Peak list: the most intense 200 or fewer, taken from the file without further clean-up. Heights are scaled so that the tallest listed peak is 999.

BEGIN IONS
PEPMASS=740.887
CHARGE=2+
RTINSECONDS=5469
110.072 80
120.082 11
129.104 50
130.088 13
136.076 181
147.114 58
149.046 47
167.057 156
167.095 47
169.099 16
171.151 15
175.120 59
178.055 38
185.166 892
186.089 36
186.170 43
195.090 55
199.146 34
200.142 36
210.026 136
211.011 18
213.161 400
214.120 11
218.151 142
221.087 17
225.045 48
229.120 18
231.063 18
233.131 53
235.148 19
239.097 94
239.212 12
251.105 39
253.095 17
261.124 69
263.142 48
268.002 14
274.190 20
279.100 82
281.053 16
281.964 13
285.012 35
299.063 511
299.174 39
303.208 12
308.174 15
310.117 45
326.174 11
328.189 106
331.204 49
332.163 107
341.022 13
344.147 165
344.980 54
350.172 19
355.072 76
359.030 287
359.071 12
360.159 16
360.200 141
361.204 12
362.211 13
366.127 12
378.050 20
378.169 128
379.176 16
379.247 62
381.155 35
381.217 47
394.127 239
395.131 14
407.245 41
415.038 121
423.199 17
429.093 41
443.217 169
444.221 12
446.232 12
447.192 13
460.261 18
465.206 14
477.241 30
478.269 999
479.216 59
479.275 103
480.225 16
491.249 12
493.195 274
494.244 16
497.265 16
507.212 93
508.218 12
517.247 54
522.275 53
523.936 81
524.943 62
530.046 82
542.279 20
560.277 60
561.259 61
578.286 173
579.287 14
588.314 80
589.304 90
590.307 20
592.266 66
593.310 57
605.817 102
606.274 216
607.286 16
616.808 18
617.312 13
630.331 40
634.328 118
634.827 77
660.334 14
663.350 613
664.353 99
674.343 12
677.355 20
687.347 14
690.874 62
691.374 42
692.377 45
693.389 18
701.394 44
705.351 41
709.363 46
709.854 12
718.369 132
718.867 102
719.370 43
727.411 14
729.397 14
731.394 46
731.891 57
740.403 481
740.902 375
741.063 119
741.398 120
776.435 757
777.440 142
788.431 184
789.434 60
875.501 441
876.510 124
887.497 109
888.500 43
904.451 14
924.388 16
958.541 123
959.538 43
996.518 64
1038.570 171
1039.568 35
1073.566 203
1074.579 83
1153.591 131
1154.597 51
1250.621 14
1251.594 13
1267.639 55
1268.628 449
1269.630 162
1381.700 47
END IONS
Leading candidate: VLDDYVIGQPYAK (near certain)
Modified residues: none; Molecular formula: C69H105N15O21; Calculated mass: 1479.7609 Da; Share of listed intensity explained: 57%; Bonds covered: 11 of 12; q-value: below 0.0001
Peak identities: 478.269 -> y4 | 185.166 -> a2 | 776.435 -> y7 | 663.350 -> y6 | 1268.628 -> y11 | 875.501 -> y8 | 213.161 -> b2 | 493.195 -> DDYV internal | 394.127 -> DDY internal | 606.274 -> b5 | 136.076 -> immonium Y | 578.286 -> a5 | 1038.570 -> y9 | 443.217 -> b4 | 344.147 -> LDD internal | 1269.630 -> y11 M+1 | 777.440 -> y7 M+1 | 218.151 -> y2 | 1153.591 -> y10 | 378.169 -> DYV internal | 876.510 -> y8 M+1 | 332.163 -> PYA internal | 328.189 -> b3 | 479.275 -> y4 M+1 | 664.353 -> y6 M+1 | 507.212 -> LDDY internal | 589.304 -> y5-NH3 | 279.100 -> DY internal | 261.124 -> PY internal | 147.114 -> y1 | 731.891 -> precursor-H2O++ | 233.131 -> PY-CO internal | 1154.597 -> y10 M+1 | 129.104 -> y1-H2O | 263.142 -> YV internal | 381.217 -> y3 | 1381.700 -> y12 | 186.170 -> a2 M+1 | 705.351 -> b6 | 251.105 -> DY-CO internal | 299.174 -> IGQ internal | 186.089 -> GQ internal | 200.142 -> y2-H2O | 1039.568 -> y9 M+1 | 590.307 -> y5-NH3 M+1 | 677.355 -> a6 | 235.148 -> YV-CO internal | 229.120 -> LD internal | 460.261 -> y4-H2O | 231.063 -> DD internal | 379.176 -> DYV internal M+1 | 395.131 -> DDY internal M+1 | 1250.621 -> y11-H2O | 579.287 -> a5 M+1 | 130.088 -> y1-NH3 | 1251.594 -> y11-NH3 | 491.249 -> DYVI internal | 444.221 -> b4 M+1 | 508.218 -> LDDY internal M+1
Probable second peptide in the scan: VLGHDAVSILDGGAR, charge 2, m/z 740.40; its peaks: 175.120 -> y1 | 360.200 -> y4 | 407.245 -> b4 | 588.314 -> y6 | 593.310 -> b6 | 692.377 -> b7 | 701.394 -> y7 | 788.431 -> y8 | 887.497 -> y9 | 958.541 -> y10 | 1073.566 -> y11 | 1267.639 -> y13

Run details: The proteins underwent trypsin digestion. The instrument was Q Exactive.